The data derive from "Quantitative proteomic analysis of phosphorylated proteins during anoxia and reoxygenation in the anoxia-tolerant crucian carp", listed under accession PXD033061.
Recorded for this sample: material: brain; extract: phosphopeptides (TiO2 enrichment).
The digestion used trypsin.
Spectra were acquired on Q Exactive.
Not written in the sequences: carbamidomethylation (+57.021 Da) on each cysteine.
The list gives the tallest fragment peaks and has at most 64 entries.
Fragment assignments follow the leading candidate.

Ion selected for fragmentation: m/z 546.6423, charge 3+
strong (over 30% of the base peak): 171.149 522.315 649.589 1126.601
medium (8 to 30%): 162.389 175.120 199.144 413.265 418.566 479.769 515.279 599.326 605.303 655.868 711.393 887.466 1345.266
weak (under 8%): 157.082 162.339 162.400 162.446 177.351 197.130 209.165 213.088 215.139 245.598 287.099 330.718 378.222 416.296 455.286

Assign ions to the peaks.
175.120 [y1 +R], 522.315 [y4 +PHL], 479.769 [y8^2], 515.279 [y9^2 +A], 1126.601 [y10 +P], 599.326 [y11^2 +A], 655.868 [y12^2 +I], 199.144 [b2 +VV], 711.393 [y13-H2O^2], 171.149 [a2], 213.088 [DP internal], 605.303 [PAAHLD internal]

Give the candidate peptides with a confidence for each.
VVEIAPAAHLDPHLR (99%)

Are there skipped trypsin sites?
No missed sites.

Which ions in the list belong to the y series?
y1, y4, y8, y9, y10, y11 and y12.

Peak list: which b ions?
b2.

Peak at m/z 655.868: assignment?
m/z 655.868 corresponds to y12^2, i.e. the last 12 residues (IAPAAHLDPHLR), charge 2+.